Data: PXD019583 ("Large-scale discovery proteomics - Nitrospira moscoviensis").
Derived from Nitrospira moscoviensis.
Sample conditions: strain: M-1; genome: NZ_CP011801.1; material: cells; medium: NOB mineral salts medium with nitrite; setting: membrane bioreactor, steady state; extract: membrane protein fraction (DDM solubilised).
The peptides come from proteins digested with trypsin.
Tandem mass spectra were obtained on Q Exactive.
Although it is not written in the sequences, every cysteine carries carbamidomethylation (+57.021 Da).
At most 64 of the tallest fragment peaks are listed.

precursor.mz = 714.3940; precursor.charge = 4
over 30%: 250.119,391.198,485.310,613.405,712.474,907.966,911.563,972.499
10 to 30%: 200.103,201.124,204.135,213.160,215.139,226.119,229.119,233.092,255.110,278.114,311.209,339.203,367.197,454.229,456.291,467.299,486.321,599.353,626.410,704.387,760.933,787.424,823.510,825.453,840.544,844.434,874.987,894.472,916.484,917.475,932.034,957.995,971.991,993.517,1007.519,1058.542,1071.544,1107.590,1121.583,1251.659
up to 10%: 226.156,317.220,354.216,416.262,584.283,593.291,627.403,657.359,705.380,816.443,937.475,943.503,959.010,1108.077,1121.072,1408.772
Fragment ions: 200.103 -> internal AQ, 213.160 -> internal VL, 215.139 -> internal LT, 226.119 -> internal PAG, 226.156 -> internal KP, 255.110 -> b2-NH3+, 317.220 -> y3+, 339.203 -> internal PAGL, 354.216 -> internal KPAG, 456.291 -> y9++, 485.310 -> y5+, 599.353 -> b5+, 613.405 -> y6+, 657.359 -> b11++, 705.380 -> b12-NH3++, 712.474 -> y7+, 787.424 -> b13++, 816.443 -> a7+, 823.510 -> y8-NH3+, 840.544 -> y8+, 844.434 -> b7+, 907.966 -> b16-H2O++, 911.563 -> y9+, 943.503 -> b8+, 972.499 -> b17++, 1058.542 -> b9+, 1121.583 -> b20++, 1408.772 -> b12-H2O+
Peptide: DRLTINMVDRVLFDSGQ(-nh3)AQVKPAGLK
How sure: 0.35
Observed mass: 2853.547 Da